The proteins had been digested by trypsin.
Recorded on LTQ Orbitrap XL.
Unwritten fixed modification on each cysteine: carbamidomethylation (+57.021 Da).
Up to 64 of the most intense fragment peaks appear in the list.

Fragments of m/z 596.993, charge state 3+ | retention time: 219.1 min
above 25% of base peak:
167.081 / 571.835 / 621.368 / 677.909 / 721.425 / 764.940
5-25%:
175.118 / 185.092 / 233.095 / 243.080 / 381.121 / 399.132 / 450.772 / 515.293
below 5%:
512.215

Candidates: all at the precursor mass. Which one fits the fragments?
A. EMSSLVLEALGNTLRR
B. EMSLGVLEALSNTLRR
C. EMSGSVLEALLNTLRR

Answer: A
Matched b and y fragment ions: 8 for A, 3 for B and 3 for C.

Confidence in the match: 0.99
Assignments:
m/z 175.12: y1
m/z 450.77: y8^2
m/z 515.29: y9^2
m/z 571.84: y10^2
m/z 621.37: y11^2
m/z 677.91: y12^2
m/z 721.43: y13^2
m/z 764.94: y14^2
m/z 243.08: b2-H2O
m/z 233.10: a2